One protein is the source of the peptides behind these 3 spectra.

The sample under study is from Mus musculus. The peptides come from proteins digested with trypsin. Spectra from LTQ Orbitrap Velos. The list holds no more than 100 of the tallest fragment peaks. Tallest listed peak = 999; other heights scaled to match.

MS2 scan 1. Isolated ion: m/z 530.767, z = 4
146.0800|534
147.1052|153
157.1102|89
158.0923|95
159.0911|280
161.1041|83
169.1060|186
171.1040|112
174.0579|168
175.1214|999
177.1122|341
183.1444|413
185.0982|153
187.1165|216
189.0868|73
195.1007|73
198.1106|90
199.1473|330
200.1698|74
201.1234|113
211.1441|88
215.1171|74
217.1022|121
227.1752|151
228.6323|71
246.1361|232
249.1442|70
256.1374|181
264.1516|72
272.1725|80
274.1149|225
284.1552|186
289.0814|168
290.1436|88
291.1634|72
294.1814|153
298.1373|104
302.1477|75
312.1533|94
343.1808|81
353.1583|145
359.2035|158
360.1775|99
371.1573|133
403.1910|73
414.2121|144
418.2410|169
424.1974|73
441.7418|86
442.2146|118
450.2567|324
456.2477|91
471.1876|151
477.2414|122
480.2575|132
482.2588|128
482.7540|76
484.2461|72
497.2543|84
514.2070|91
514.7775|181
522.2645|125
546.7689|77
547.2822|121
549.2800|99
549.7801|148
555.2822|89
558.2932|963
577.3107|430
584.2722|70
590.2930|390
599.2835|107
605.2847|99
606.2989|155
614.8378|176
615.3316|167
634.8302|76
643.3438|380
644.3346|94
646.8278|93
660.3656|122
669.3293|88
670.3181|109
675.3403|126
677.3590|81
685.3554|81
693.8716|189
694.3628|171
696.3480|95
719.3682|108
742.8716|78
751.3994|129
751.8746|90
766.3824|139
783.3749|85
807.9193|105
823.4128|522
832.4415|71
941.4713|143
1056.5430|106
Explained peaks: 175.12 y1, 290.14 y2, 418.24 y3, 547.28 y4, 660.37 y5, 482.26 y7²⁺, 546.77 y8²⁺, 590.29 y9²⁺, 646.83 y10²⁺, 675.34 y11²⁺, 484.25 y12³⁺, 783.37 y13²⁺, 442.21 b4, 555.28 b5, 670.32 b6, 941.47 b9, 158.09 y1-NH3, 643.34 y5-NH3, 450.26 y7-CH4SO²⁺, 514.78 y8-CH4SO²⁺, 558.29 y9-CH4SO²⁺, 614.84 y10-CH4SO²⁺, 424.20 b4-H2O, 414.21 a4, 599.28 PSWID internal, 159.09 W immonium
Candidate sequences:
* APSWIDTGLSEM(+15.99)RLEKDR - 0.99

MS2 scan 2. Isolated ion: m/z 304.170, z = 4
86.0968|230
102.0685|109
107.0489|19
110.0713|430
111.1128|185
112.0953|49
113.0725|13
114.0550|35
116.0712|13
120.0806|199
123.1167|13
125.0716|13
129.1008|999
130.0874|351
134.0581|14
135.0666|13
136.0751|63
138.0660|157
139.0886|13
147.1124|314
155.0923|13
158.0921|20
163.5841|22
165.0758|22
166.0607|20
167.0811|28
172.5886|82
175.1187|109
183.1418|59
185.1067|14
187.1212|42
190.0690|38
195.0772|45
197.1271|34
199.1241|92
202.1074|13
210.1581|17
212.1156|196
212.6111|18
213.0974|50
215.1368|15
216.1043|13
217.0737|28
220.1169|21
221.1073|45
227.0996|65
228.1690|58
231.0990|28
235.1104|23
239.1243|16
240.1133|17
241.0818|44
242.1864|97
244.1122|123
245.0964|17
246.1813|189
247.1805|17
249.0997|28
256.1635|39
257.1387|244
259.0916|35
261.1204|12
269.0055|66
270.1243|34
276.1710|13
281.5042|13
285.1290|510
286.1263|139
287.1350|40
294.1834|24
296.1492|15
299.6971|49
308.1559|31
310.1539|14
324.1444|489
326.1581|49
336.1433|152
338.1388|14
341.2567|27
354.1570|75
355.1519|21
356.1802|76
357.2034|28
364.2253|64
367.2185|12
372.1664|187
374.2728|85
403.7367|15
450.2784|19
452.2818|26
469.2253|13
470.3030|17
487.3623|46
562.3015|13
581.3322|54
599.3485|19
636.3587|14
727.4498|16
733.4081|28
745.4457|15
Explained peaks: 147.11 y1, 246.18 y2, 374.27 y3, 487.36 y4, 745.45 y6, 281.50 y7³⁺, 285.13 b2, 372.17 b3, 469.23 b4, 235.11 b4²⁺, 129.10 y1-H2O, 130.09 y1-NH3, 228.17 y2-H2O, 299.70 y5-H2O²⁺, 364.23 y6-H2O²⁺, 354.16 b3-H2O, 355.15 b6-H2O²⁺, 257.14 a2, 341.26 LKV internal, 86.10 L/I immonium, 110.07 H immonium, 120.08 F immonium
Candidate sequences:
* HFSPEELKVK - 0.99

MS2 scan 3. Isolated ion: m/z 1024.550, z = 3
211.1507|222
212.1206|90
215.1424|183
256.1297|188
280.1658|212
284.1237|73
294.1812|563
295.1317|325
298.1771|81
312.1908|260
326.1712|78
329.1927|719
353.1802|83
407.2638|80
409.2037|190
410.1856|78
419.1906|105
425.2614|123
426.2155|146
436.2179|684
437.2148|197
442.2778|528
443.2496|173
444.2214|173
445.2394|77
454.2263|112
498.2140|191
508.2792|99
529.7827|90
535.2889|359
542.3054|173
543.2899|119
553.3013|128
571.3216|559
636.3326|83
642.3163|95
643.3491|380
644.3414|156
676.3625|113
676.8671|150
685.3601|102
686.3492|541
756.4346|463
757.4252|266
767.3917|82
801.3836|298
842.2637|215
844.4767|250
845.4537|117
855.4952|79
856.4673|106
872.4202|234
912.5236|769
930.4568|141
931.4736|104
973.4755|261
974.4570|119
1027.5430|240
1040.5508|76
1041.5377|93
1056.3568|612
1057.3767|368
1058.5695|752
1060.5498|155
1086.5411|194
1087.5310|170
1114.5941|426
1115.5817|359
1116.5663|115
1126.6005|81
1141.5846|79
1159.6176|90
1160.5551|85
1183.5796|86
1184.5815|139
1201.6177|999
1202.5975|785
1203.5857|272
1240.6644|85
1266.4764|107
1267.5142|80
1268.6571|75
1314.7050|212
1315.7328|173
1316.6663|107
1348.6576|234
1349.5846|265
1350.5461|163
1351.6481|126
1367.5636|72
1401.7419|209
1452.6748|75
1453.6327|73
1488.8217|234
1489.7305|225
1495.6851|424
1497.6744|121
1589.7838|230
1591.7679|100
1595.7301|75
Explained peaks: 329.19 y3, 542.31 y5, 643.35 y6, 756.43 y7, 855.50 y8, 912.52 y9, 1027.54 y10, 1114.59 y11, 1201.62 y12, 1314.71 y13, 1401.74 y14, 1589.78 y16, 844.48 b7, 1058.57 b9, 529.78 b9²⁺, 426.22 y4-NH3, 1184.58 y12-NH3, 1040.55 b9-H2O, 1041.54 b9-NH3, 676.36 b12-H2O²⁺, 676.87 b12-NH3²⁺, 284.12 PAD internal, 294.18 PLT-H2O internal, 312.19 PLT internal, 326.17 DPL internal
Candidate sequences:
* KYRIPADVDPLTITSSLSSDGVLTVNGPR - 0.99

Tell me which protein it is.
Alpha-crystallin B chain (Cryab, P23927).

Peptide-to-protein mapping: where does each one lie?
APSWIDTGLSEMRLEKDR (57-74), HFSPEELKVK (83-92), KYRIPADVDPLTITSSLSSDGVLTVNGPR (121-149).

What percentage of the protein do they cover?
57 out of 175 residues (33%).